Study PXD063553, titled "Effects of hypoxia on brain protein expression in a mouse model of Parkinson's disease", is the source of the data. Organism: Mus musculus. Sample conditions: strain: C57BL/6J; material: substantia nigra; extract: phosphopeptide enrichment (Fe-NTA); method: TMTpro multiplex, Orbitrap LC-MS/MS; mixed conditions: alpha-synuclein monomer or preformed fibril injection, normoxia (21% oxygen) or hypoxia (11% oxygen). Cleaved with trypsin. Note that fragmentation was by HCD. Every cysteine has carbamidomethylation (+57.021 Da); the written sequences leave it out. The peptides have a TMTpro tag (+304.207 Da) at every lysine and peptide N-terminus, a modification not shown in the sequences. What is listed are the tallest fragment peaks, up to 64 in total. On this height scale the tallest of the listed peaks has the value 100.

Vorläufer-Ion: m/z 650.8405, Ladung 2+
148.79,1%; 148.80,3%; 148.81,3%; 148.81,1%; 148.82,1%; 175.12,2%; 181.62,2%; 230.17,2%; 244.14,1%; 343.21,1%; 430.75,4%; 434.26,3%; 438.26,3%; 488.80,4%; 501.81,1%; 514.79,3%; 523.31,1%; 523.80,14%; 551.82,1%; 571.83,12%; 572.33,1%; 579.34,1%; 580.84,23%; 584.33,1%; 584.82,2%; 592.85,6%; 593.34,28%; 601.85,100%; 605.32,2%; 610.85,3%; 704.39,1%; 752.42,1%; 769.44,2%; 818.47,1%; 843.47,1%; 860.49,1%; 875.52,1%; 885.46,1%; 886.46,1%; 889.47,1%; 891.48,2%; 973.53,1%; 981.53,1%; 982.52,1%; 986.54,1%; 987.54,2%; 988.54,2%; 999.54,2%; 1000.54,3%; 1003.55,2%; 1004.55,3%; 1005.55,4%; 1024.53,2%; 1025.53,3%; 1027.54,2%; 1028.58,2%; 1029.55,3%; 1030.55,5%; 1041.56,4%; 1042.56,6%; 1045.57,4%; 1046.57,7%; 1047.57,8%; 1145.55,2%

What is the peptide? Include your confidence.
EGNVRVS(+79.97)R
Posterior probability: 0.99

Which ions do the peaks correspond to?
175.12	y1
244.14	y2-H3PO4
343.21	y3-H3PO4
430.75	b5^2
434.26	b1
514.79	b7-H3PO4^2
601.85	parent-H3PO4^2
605.32	b3
704.39	b4
769.44	y7-H3PO4
843.47	b5-NH3
860.49	b5
1028.58	b7-H3PO4

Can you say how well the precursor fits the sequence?
The calculated m/z equals 650.8383; accordingly, the error equals +3.3 ppm.

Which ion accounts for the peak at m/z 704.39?
The ion observed at m/z 704.39 is b4. It represents the first 4 residues (EGNV), charge 1+.

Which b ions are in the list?
b1, b3, b4 and b5.